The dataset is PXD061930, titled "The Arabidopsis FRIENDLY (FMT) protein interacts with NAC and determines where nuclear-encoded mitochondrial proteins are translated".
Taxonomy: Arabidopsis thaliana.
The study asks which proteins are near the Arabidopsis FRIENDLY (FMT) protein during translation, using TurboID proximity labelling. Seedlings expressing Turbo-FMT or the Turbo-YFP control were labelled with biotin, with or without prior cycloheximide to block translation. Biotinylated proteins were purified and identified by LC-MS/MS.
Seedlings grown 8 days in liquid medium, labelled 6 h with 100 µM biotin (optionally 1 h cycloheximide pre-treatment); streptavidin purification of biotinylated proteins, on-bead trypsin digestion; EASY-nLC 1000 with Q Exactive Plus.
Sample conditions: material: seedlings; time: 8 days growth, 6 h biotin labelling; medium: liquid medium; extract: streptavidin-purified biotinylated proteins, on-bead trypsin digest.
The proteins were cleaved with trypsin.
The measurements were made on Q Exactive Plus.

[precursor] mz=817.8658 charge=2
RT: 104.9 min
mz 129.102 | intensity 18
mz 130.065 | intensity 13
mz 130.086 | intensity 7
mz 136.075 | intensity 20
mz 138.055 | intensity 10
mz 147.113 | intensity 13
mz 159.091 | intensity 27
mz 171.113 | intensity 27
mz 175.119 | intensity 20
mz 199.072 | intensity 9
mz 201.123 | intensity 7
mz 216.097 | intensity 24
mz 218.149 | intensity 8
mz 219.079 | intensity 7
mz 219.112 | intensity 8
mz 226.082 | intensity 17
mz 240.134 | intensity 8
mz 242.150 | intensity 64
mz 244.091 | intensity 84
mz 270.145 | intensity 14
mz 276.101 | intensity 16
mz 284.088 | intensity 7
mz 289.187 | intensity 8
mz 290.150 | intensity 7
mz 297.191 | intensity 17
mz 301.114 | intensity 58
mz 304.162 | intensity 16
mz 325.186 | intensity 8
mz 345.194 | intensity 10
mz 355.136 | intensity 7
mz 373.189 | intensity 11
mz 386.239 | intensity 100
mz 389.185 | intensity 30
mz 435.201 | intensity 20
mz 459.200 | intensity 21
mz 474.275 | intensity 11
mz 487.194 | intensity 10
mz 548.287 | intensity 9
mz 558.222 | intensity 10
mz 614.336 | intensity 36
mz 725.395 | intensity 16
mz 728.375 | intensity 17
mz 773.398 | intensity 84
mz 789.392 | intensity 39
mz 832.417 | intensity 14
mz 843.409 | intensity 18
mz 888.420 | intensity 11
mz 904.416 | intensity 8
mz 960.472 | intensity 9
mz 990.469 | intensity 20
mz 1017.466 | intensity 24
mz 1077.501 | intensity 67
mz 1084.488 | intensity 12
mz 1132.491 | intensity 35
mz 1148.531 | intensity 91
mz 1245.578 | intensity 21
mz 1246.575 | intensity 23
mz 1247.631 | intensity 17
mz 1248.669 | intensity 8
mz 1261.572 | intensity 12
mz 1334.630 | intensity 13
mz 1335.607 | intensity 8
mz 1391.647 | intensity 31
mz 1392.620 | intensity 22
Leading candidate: NEGWASFDNPMPAAK [confident]
Intensity explained: 50%
Backbone bonds with an ion: 12 of 14
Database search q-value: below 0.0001
Precursor neutral mass: 1633.717 Da
Ions assigned:
- y4, 386.239
- y11, 1148.531
- b2, 244.091
- y10, 1077.501
- b3, 301.114
- y6, 614.336
- y13, 1391.647
- immonium W, 159.091
- a2, 216.097
- a4, 459.200
- y9, 990.469
- y8, 843.409
- y1-H2O, 129.102
- b2-H2O, 226.082
- y7, 728.375
- y12, 1334.630
- y1, 147.113
- b5, 558.222
- b4, 487.194
- y2, 218.149
- int. PAA, 240.134
- y3, 289.187
- y2-NH3, 201.123
- b3-NH3, 284.088
- y1-NH3, 130.086
Another precursor seems to contribute: LGAM(ox)LDEDPQLMER [z=2] - b2 171.113, y1 175.119, b3 242.150, y2 304.162, b4 389.185, y3 435.201, y4 548.287, y6 773.398, y7 888.420, y8 1017.466, y9 1132.491, y10 1245.578, y11 1392.620